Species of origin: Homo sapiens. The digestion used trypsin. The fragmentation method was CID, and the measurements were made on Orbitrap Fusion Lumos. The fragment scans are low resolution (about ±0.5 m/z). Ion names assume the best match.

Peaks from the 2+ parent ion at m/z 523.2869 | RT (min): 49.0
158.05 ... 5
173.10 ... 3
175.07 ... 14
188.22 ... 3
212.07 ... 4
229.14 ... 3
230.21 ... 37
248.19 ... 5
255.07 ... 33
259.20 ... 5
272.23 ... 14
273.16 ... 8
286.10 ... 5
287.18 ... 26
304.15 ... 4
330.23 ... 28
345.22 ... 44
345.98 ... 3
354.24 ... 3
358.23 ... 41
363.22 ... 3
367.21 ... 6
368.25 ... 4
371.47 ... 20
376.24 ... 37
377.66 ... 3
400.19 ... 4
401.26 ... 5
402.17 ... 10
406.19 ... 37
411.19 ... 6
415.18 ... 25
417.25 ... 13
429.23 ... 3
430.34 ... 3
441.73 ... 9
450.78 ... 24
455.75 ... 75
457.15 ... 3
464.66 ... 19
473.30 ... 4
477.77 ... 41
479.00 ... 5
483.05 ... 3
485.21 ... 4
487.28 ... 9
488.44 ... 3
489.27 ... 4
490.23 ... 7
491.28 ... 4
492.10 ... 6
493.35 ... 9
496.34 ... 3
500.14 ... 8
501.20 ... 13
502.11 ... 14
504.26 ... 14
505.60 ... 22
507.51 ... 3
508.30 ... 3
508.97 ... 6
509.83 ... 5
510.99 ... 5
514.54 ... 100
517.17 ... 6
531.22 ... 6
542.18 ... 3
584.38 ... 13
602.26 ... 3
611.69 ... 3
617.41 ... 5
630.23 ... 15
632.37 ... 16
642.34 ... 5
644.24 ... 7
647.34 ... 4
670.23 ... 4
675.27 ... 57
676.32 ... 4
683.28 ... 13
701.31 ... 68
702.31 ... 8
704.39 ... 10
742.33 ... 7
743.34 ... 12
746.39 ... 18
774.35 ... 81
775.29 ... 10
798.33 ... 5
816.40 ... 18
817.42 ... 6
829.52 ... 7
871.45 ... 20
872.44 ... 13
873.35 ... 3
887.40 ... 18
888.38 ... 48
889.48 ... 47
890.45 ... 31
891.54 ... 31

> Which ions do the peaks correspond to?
[(158.05, "y1-NH3"), (175.07, "y1"), (272.23, "y2"), (345.22, "b1"), (402.17, "b2"), (487.28, "a3"), (514.54, "p-H2O²⁺"), (531.22, "y4"), (644.24, "y5"), (647.34, "a4"), (675.27, "b4"), (676.32, "b4 isotope"), (701.31, "y6"), (702.31, "y6 isotope"), (746.39, "a5"), (774.35, "b5"), (775.29, "b5 isotope"), (871.45, "b6"), (872.44, "b6 isotope")]

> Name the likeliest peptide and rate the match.
[TMT6plex]-DGLC[Carbamidomethyl]VPR
Estimated confidence: 99%
Alternatives: none

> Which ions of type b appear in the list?
b1, b2, b4, b5 and b6.

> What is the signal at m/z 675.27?
The peak at m/z 675.27 is b4: the first 4 residues (DGLC), charge 1+.

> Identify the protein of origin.
Apolipoprotein M (APOM, O95445), residues 92 to 98.